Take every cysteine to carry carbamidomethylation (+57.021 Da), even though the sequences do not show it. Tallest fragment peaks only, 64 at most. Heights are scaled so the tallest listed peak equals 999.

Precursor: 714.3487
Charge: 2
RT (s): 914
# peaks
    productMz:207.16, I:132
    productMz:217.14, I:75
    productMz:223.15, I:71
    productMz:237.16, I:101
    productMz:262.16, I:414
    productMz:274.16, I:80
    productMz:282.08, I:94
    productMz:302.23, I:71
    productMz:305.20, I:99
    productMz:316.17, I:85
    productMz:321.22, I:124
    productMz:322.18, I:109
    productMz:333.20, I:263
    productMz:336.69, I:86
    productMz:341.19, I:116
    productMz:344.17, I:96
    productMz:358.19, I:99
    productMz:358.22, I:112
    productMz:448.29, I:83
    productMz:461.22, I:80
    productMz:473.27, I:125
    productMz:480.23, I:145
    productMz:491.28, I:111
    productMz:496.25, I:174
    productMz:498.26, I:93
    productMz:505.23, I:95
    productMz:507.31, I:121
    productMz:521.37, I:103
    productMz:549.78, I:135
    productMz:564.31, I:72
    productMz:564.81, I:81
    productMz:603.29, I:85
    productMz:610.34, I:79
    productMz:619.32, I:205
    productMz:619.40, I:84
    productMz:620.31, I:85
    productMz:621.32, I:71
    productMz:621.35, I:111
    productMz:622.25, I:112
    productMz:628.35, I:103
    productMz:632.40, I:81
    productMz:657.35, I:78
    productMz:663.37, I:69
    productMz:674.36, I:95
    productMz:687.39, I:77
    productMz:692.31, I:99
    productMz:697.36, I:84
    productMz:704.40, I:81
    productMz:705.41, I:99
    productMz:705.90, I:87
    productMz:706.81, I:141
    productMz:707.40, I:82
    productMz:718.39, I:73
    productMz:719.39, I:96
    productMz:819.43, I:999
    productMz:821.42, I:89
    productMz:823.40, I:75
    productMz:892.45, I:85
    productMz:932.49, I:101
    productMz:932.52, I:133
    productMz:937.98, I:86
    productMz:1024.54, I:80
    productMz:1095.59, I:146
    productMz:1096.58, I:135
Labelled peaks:
b(2)	262.16
a(3)	305.20
b(3)-NH3	316.17
b(3)	333.20
y(3)-H2O	358.22
b(4)	496.25
y(4)	505.23
y(5)	619.32
y(11)^2	657.35
b(6)-H2O	692.31
prec-H2O^2	705.41
y(6)	718.39
y(7)	819.43
y(8)	932.52
a(9)	1024.54
y(9)	1095.59
Likeliest peptide: NFAYITVNESNR (prob. 0.99)
Modified residues: none
Formula: C62H94N18O21
Monoisotopic mass: 1426.6841 Da
Precursor error: -0.9 ppm
Backbone bonds with an ion: 8 of 11
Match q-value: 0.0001
Observed mass: 1426.683 Da

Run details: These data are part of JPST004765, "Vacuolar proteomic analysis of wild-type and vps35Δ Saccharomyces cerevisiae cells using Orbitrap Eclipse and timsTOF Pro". Source organism: Saccharomyces cerevisiae. Cleavage enzyme: trypsin. Fragment masses are of low resolution, good to about 0.5 m/z.